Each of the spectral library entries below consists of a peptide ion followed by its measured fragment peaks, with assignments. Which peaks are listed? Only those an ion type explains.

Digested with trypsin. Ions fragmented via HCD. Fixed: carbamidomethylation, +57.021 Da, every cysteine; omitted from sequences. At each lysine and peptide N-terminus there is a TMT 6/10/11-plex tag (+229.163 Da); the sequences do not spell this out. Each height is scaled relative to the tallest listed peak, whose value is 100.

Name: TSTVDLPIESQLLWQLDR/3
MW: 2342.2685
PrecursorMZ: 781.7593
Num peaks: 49
158.091 2 y1-NH3
159.090 6 imm. W
175.118 24 y1
183.148 22 internal-LP-CO
211.143 11 internal-LP
214.153 2 internal-QL-CO
216.096 6 internal-SQ
230.169 6 intact tag
242.149 2 internal-QL
243.132 2 internal-IE
273.117 3 y2-NH3
290.144 5 y2
300.169 2 internal-LW
315.143 4 internal-WQ
329.180 2 internal-SQL
331.215 3 b1
340.184 9 internal-PIE
386.200 2 y3-NH3
403.227 4 y3
418.247 3 b2
427.215 2 internal-PIES
428.226 2 internal-LWQ
472.265 6 y7^2+
491.299 2 a3
501.283 3 b3-H2O
514.257 2 y4-NH3
519.294 11 b3
531.284 8 y4
555.273 2 internal-PIESQ
590.366 2 a4
618.361 7 b4
700.335 2 y5-NH3
715.376 2 b5-H2O
717.362 20 y5
733.386 100 b5
818.475 4 a6
830.445 16 y6
846.469 55 b6
943.526 13 b7
1054.561 2 y8-NH3
1056.606 5 b8
1071.585 4 y8
1158.616 9 y9
1185.650 2 b9
1269.648 2 y10-H2O
1287.658 8 y10
1400.740 3 b11
1497.794 2 y12
1498.797 2 y12 iso1
How sure: almost certain, 99%

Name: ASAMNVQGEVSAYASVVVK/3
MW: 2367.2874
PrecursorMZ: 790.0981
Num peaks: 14
136.075 53 imm. Y
230.169 48 intact tag
376.273 100 y1
459.274 20 b3
475.341 57 y2
574.408 51 y3
590.313 27 b4
673.475 12 y4
704.354 93 b5
760.507 25 y5
803.421 45 b6
831.543 23 y6
931.479 38 b7
1117.543 18 b9
How sure: almost certain, 99%

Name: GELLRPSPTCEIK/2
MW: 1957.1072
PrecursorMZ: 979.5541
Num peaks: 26
230.169 100 intact tag
287.190 8 b1
376.273 66 y1
388.237 11 a2
416.231 34 b2
489.356 31 y2
501.320 12 a3
529.315 35 b3
614.403 8 a4
618.398 9 y3
642.397 28 b4
735.379 8 b11^2+
770.502 7 a5
771.941 7 y11^2+
778.426 15 y4
781.471 39 b5-NH3
798.497 25 b5
971.047 39 parent-NH3^2+
976.526 24 y6
1160.609 44 y8
1161.612 46 y8 iso1
1299.682 8 y9-NH3
1300.685 10 y9-NH3 iso1
1441.755 14 a11
1442.758 24 a11 iso1
1469.750 17 b11
How sure: almost certain, 99%

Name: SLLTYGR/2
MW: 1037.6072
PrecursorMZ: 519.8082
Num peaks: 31
112.086 27 imm. R-NH3
136.075 96 imm. Y
158.091 46 y1-NH3
175.118 82 y1
215.113 37 y2-NH3
215.137 5 internal-LT
221.091 6 internal-YG
227.174 7 internal-LL
230.169 100 intact tag
232.139 10 y2
237.122 20 internal-TY-CO
265.116 7 internal-TY
289.206 20 a1
317.200 40 b1
378.175 23 y3-NH3
395.200 12 y3
402.289 25 a2
430.284 80 b2
479.221 9 y4-NH3
496.250 14 y4
510.801 9 parent-H2O^2+
515.372 14 a3
543.366 90 b3
609.330 25 y5
616.418 11 a4
626.403 31 b4-H2O
644.413 73 b4
722.414 20 y6
779.482 8 a5
789.467 6 b5-H2O
807.472 9 b5
How sure: almost certain, 99%